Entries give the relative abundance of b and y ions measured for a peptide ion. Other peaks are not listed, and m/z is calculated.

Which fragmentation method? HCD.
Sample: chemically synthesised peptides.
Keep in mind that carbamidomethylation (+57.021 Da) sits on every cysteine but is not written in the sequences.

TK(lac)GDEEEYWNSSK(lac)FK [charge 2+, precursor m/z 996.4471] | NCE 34
(147.113,84) "y(1)"
(294.181,29) "y(2)"
(302.171,100) "b(2)"
(359.193,64) "b(3)"
(474.219,35) "b(4)"
(494.297,61) "y(3)"
(581.329,38) "y(4)"
(668.361,84) "y(5)"
(782.404,79) "y(6)"
(968.484,72) "y(7)"
(1131.547,79) "y(8)"
(1260.589,36) "y(9)"
(1389.632,36) "y(10)"
(1690.723,48) "y(13)"

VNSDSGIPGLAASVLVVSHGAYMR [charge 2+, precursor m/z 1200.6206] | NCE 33
(175.119,12) "y(1)"
(214.119,7) "b(2)"
(560.231,8) "b(6)"
(597.281,14) "y(5)"
(734.340,10) "y(6)"
(821.372,16) "y(7)"
(864.467,7) "y(17)^2+"
(920.441,17) "y(8)"
(1019.509,20) "y(9)"
(1132.593,21) "y(10)"
(1231.662,8) "y(11)"
(1318.694,18) "y(12)"
(1389.731,18) "y(13)"
(1460.768,24) "y(14)"
(1573.852,5) "y(15)"
(1630.873,8) "y(16)"
(1727.926,100) "y(17)"

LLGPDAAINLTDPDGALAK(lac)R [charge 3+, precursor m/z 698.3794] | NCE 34
(175.119,25) "y(1)"
(227.175,11) "b(2)"
(280.182,2) "y(4)^2+"
(375.235,8) "y(2)"
(446.272,23) "y(3)"
(450.251,38) "y(8)^2+"
(496.277,2) "b(5)"
(559.356,27) "y(4)"
(567.314,4) "b(6)"
(630.393,10) "y(5)"
(638.351,19) "b(7)"
(687.415,55) "y(6)"
(751.435,10) "b(8)"
(802.442,32) "y(7)"
(865.478,19) "b(9)"
(899.495,100) "y(8)"
(978.562,2) "b(10)"
(1014.521,20) "y(9)"
(1115.569,13) "y(10)"
(1194.636,4) "b(12)"
(1228.653,2) "y(11)"

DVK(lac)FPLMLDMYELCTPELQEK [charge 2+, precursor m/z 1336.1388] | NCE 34
(215.103,11) "b(2)"
(415.219,100) "b(3)"
(517.298,18) "y(4)"
(743.393,70) "y(6)"
(844.441,34) "y(7)"

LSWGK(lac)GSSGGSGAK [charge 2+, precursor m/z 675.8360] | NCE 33
(147.113,8) "y(1)"
(201.123,8) "b(2)"
(218.150,6) "y(2)"
(275.171,7) "y(3)"
(362.203,7) "y(4)"
(419.225,5) "y(5)"
(444.224,11) "b(4)"
(454.228,6) "y(10)^2+"
(476.246,13) "y(6)"
(482.738,4) "y(11)^2+"
(563.278,14) "y(7)"
(567.265,14) "b(12)^2+"
(575.778,10) "y(12)^2+"
(650.310,19) "y(8)"
(707.332,100) "y(9)"
(907.448,29) "y(10)"
(964.469,80) "y(11)"
(1150.549,16) "y(12)"
(1237.581,10) "y(13)"

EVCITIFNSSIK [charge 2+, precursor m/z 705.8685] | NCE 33
(147.113,100) "y(1)"
(229.118,53) "b(2)"
(260.197,32) "y(2)"
(347.229,14) "y(3)"
(434.261,26) "y(4)"
(502.233,10) "b(4)"
(548.304,31) "y(5)"

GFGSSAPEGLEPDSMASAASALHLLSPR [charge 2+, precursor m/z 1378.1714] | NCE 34
(175.119,14) "y(1)"
(272.172,23) "y(2)"
(359.204,25) "y(3)"
(472.288,18) "y(4)"
(507.220,7) "b(6)"
(585.372,21) "y(5)"
(722.431,45) "y(6)"
(835.515,17) "y(7)"
(862.443,8) "y(17)^2+"
(993.584,25) "y(9)"
(1064.621,13) "y(10)"
(1125.065,21) "y(22)^2+"
(1135.658,14) "y(11)"
(1222.690,28) "y(12)"
(1293.727,31) "y(13)"
(1424.768,16) "y(14)"
(1511.800,35) "y(15)"
(1723.880,100) "y(17)"
(1852.922,19) "y(18)"

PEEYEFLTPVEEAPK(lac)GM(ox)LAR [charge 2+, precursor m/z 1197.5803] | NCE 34
(175.119,100) "y(1)"
(227.103,95) "b(2)"
(356.145,80) "b(3)"
(519.209,47) "b(4)"
(648.251,36) "b(5)"
(1385.709,31) "y(12)"

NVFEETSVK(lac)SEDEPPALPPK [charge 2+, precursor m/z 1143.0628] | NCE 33
(147.113,13) "y(1)"
(214.119,16) "b(2)"
(244.166,30) "y(2)"
(341.218,100) "y(3)"
(361.187,11) "b(3)"
(719.445,31) "y(7)"
(1379.705,21) "y(12)"

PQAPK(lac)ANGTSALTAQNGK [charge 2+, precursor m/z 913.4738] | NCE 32
(147.113,10) "y(1)"
(204.134,13) "y(2)"
(226.119,85) "b(2)"
(297.156,100) "b(3)"
(318.177,24) "y(3)"
(446.236,7) "y(4)"
(469.241,7) "b(9)^2+"
(517.273,18) "y(5)"
(548.275,8) "b(11)^2+"
(594.325,11) "b(5)"
(618.321,12) "y(6)"
(665.362,18) "b(6)"
(802.442,21) "y(8)"
(836.426,4) "b(8)"
(889.474,11) "y(9)"
(937.474,6) "b(9)"
(990.521,8) "y(10)"
(1047.543,9) "y(11)"

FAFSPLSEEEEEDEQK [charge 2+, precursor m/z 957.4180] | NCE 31
(147.113,29) "y(1)"
(219.113,100) "b(2)"
(275.171,12) "y(2)"
(366.181,42) "b(3)"
(404.214,3) "y(3)"
(453.213,20) "b(4)"
(519.241,23) "y(4)"
(550.266,12) "b(5)"
(626.247,5) "y(10)^2+"
(648.284,15) "y(5)"
(663.350,4) "b(6)"
(682.789,1) "y(11)^2+"
(731.315,68) "y(12)^2+"
(750.382,1) "b(7)"
(774.831,7) "y(13)^2+"
(777.326,11) "y(6)"
(879.425,4) "b(8)"
(906.369,16) "y(7)"
(1008.467,4) "b(9)"
(1035.411,25) "y(8)"
(1164.454,20) "y(9)"
(1251.486,48) "y(10)"
(1364.570,19) "y(11)"
(1461.623,60) "y(12)"
(1548.655,12) "y(13)"
(1695.723,1) "y(14)"
(1766.760,1) "y(15)"

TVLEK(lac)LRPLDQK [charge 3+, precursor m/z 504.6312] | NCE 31
(147.113,18) "y(1)"
(201.123,45) "b(2)"
(275.171,31) "y(2)"
(314.207,3) "b(3)"
(322.187,1) "b(5)^2+"
(378.722,1) "y(6)^2+"
(390.198,4) "y(3)"
(435.264,3) "y(7)^2+"
(503.282,1) "y(4)"
(535.322,9) "y(8)^2+"
(599.843,18) "y(9)^2+"
(600.335,25) "y(5)"
(656.385,100) "y(10)^2+"
(705.919,3) "y(11)^2+"
(756.436,3) "y(6)"
(869.520,7) "y(7)"
(1069.636,4) "y(8)"
(1198.679,1) "y(9)"

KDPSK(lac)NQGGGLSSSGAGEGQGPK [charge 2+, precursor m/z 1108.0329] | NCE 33
(147.113,10) "y(1)"
(244.129,20) "b(2)"
(244.166,37) "y(2)"
(301.187,84) "y(3)"
(428.214,14) "b(4)"
(429.246,13) "y(4)"
(486.267,71) "y(5)"
(615.310,17) "y(6)"
(628.330,23) "b(5)"
(672.331,53) "y(7)"
(673.321,14) "y(16)^2+"
(742.373,14) "b(6)"
(743.368,20) "y(8)"
(800.390,43) "y(9)"
(870.432,11) "b(7)"
(887.422,34) "y(10)"
(974.454,59) "y(11)"
(986.454,74) "b(21)^2+"
(986.472,74) "y(21)^2+"
(1043.985,13) "y(22)^2+"
(1061.486,72) "y(12)"
(1154.580,14) "b(11)"
(1174.570,17) "y(13)"
(1231.591,23) "y(14)"
(1288.613,37) "y(15)"
(1345.634,100) "y(16)"
(1473.693,21) "y(17)"
(1587.736,41) "y(18)"